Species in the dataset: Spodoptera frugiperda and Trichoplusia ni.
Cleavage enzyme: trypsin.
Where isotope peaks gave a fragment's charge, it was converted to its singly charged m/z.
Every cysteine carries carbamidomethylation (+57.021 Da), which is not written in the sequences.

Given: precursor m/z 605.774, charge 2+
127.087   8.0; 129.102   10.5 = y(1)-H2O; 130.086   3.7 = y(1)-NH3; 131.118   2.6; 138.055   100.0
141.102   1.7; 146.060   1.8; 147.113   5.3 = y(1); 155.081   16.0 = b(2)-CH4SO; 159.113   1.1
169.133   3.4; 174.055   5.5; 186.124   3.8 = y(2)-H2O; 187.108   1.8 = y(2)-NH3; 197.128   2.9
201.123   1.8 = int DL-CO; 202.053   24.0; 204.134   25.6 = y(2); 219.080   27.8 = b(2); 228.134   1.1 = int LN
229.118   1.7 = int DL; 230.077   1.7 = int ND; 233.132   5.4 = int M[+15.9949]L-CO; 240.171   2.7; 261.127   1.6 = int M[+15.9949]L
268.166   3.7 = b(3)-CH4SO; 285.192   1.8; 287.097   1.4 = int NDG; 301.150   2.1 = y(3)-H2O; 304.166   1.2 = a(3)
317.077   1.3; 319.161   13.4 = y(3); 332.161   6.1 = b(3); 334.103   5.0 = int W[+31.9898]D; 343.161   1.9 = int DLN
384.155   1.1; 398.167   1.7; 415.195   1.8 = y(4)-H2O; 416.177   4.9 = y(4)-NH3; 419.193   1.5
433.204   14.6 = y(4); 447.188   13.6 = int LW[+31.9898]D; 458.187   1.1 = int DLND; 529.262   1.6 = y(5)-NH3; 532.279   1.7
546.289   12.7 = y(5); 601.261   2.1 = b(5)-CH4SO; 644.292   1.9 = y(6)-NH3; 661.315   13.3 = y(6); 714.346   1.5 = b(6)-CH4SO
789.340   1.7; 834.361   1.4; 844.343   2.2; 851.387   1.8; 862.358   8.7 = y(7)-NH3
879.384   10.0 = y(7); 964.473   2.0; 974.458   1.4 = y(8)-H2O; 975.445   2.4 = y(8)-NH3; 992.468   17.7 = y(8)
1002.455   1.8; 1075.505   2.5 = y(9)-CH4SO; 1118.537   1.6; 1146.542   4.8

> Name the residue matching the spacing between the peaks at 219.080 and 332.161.
The gap is 113.081, which matches leucine or isoleucine (L/I), residue mass 113.084.

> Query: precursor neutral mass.
Computed: 1209.533 Da. Method: (m/z − 1.00728) × 2.

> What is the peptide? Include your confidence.
1. AM[+15.9949]LW[+31.9898]DLNDGK | 0.90